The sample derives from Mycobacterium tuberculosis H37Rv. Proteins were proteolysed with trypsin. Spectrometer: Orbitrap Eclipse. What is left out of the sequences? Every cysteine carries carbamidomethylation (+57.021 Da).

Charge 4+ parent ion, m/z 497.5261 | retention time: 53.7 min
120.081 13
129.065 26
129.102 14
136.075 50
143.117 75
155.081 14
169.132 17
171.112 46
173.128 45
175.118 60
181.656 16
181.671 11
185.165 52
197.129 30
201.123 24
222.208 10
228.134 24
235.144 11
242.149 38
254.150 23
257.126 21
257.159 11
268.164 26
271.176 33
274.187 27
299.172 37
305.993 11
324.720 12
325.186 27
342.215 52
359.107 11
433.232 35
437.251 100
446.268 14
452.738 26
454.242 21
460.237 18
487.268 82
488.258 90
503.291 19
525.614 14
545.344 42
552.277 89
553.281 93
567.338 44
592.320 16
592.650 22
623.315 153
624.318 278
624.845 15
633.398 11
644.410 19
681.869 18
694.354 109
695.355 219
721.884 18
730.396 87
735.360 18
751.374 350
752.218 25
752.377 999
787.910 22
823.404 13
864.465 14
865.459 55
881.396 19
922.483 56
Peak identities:
- 175.118: y1 +R
- 503.291: y9 2+
- 567.338: y10 2+ +K
- 624.845: y11 2+ +D
- 681.869: y12 2+ +N
- 730.396: y13 2+ +P
- 487.268: y13 3+
- 787.910: y14 2+ +D
- 525.614: y14 3+
- 592.320: y16 3+ +SL
- 271.176: y2-NH3
- 721.884: y13-NH3 2+
- 185.165: a2
- 592.650: y16 3+ iso1
Interpretation: LVSLDPNDKVNGRPHGLR
Confidence: 90%
Modified residues: none | Calculated monoisotopic mass: 1986.0759 Da | Bonds covered: 8 of 17 | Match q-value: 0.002 | Species: Mycobacterium tuberculosis | Precursor neutral mass: 1986.075 Da